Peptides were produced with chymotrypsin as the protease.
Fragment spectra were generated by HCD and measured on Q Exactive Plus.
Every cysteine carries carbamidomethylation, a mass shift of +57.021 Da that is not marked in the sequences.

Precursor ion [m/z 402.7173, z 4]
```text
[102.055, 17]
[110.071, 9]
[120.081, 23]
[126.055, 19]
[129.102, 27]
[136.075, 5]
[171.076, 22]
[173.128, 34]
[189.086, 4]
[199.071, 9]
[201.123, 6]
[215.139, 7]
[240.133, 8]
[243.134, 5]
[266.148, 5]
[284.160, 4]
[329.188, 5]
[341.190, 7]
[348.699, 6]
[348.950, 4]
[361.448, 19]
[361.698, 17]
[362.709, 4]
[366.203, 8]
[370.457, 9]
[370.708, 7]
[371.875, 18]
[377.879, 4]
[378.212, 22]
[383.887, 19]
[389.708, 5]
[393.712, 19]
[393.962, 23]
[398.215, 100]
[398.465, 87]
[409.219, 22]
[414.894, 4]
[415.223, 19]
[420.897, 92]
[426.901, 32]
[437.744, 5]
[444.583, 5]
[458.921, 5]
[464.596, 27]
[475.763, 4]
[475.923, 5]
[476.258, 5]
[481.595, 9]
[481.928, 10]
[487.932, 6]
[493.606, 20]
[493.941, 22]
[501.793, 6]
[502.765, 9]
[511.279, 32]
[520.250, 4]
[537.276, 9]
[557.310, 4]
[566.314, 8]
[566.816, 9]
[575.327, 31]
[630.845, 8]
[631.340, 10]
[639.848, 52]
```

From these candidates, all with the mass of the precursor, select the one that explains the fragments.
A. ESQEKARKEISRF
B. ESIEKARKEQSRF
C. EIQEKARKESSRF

Answer B: ESIEKARKEQSRF. Number of matched b and y ions: 4 for A, 12 for B and 4 for C.

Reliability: 99%
Ions assigned:
102.055,a1
120.081,imm. F
173.128,internal SI-CO
189.086,a2
199.071,b2-H2O
201.123,internal SI
215.139,internal IE-CO
243.134,internal IE
341.190,y8^3
348.699,y11^4
348.950,y11^4 iso1
370.457,y12^4
370.708,y12^4 iso1
383.887,y9^3
398.215,prec-H2O^4
398.465,prec-H2O^4 iso1
409.219,y3
426.901,y10^3
464.596,y11^3
475.763,y7^2
481.595,b12^3
481.928,b12^3 iso1
493.606,y12^3
493.941,y12^3 iso1
502.765,y8-NH3^2
511.279,y8^2
520.250,y4-NH3
537.276,y4
566.816,y9-NH3^2
575.327,y9^2
630.845,y10-H2O^2
631.340,y10-NH3^2
639.848,y10^2